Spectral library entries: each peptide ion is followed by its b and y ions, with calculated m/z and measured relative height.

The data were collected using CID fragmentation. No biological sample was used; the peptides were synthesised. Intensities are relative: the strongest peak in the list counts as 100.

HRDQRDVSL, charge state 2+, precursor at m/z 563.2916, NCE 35
219.134 2 y2
294.167 14 b2
295.169 2 y5^2+
347.181 9 b5^2+
404.694 100 b6^2+
409.194 86 b3
433.229 1 y4
454.228 12 b7^2+
494.762 7 y8^2+
497.744 8 b8^2+
537.253 14 b4
589.330 2 y5
717.389 84 y6
832.416 21 y7

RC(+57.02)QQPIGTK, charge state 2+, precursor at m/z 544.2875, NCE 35
209.637 1 y4^2+
248.160 15 y2
258.163 3 y5^2+
287.132 11 b4^2+
305.182 53 y3
317.139 6 b2
322.192 3 y6^2+
335.658 5 b5^2+
386.222 12 y7^2+
392.200 2 b6^2+
418.266 9 y4
420.711 7 b7^2+
445.198 22 b3
466.237 28 y8^2+
471.235 21 b8^2+
515.319 64 y5
573.256 100 b4
643.377 7 y6
670.309 9 b5
771.436 3 y7
783.393 91 b6
840.414 34 b7
931.467 4 y8
941.462 36 b8

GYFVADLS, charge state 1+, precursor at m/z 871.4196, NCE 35
368.160 2 b3
467.229 3 b4
504.266 2 y5
538.266 4 b5
651.335 3 y6
653.293 9 b6
766.377 100 b7

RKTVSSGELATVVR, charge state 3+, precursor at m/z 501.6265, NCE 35
175.119 7 y1
187.132 2 y3^2+
243.163 2 b4^2+
273.174 2 y5^2+
274.187 12 y2
285.203 2 b2
286.679 2 b5^2+
329.716 5 y6^2+
330.195 5 b6^2+
358.706 2 b7^2+
373.256 22 y3
386.251 4 b3
394.237 4 y7^2+
422.748 4 y8^2+
423.227 29 b8^2+
466.264 14 y9^2+
474.303 90 y4
479.769 61 b9^2+
485.319 12 b4
509.780 4 y10^2+
515.288 20 b10^2+
545.341 100 y5
559.314 3 y11^2+
565.812 8 b11^2+
572.352 8 b5
615.346 10 b12^2+
658.425 35 y6
659.383 18 b6
664.880 7 b13^2+
673.886 3 y13^2+
716.405 6 b7
787.467 6 y7
844.489 6 y8
845.448 16 b8
931.521 2 y9
958.532 2 b9